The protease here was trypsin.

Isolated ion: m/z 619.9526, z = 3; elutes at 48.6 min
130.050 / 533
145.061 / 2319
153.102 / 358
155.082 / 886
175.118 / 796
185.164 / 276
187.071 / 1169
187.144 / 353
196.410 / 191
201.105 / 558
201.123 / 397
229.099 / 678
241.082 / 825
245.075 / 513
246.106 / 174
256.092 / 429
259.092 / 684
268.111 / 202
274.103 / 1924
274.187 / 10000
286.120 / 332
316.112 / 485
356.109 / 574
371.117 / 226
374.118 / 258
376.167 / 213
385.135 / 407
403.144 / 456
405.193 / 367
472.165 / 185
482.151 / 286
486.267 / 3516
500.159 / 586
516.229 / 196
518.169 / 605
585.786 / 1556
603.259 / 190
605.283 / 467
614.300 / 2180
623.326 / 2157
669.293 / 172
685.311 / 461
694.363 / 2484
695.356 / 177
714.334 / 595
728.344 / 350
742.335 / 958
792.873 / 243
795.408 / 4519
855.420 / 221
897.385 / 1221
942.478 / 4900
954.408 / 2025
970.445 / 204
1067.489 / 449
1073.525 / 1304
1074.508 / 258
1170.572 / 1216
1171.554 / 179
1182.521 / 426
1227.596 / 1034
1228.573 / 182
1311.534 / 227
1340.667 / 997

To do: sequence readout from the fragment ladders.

A precursor at m/z 619.9526 with charge 3+ means a neutral mass of 1856.836 Da.

The y series is read from the C-terminus and starts from water plus a proton (19.018):
y1 175.118: +156.100 = R
y2 274.187: +99.069 = V
y4 486.267: +212.080 = a gap, perhaps D + P
y5 623.326: +137.059 = H
y6 694.363: +71.037 = A
y7 795.408: +101.045 = T
y8 942.478: +147.070 = F
y9 1073.525: +131.047 = M
y10 1170.572: +97.047 = P
y11 1227.596: +57.024 = G
y12 1340.667: +113.071 = L/I
Subtracting the last y ion from MH+: 517.18 = a gap, left open

b ions in order from the N-terminus, measured from a proton (1.007):
b2 145.061: +144.054 = a gap, perhaps G + S
b3 274.103: +129.042 = E
b4 403.144: +129.041 = E
b5 518.169: +115.025 = D

Partial sequence: <144.054>EEDLGPMFTAH<212.080>VR. Each L may be isoleucine.

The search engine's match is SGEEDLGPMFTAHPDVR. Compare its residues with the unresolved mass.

144.054: SG, 144.053 by calculation
212.080: PD, 212.080 by calculation
Its calculated mass is 1856.836 Da, and the precursor gives 1856.836.

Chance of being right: 99%
Annotated peaks: b2 at 145.061, internal-GP at 155.082, y1 at 175.118, internal-GE at 187.071, internal-PM-CO at 201.105, internal-PM at 229.099, internal-EE-H2O at 241.082, internal-ED at 245.075, a3 at 246.106, b3-H2O at 256.092, internal-EE at 259.092, b3 at 274.103, y2 at 274.187, internal-GPM at 286.120, internal-GEE at 316.112, internal-EED-H2O at 356.109, internal-EED at 374.118, internal-PMF at 376.167, b4-H2O at 385.135, b4 at 403.144, y4 at 486.267, b5-H2O at 500.159, b5 at 518.169, y10++ at 585.786, y11++ at 614.300, y5 at 623.326, internal-PMFTAH at 685.311, y6 at 694.363, y14++ at 792.873, y7 at 795.408, y8 at 942.478, y9 at 1073.525, y10 at 1170.572, y11 at 1227.596, y12 at 1340.667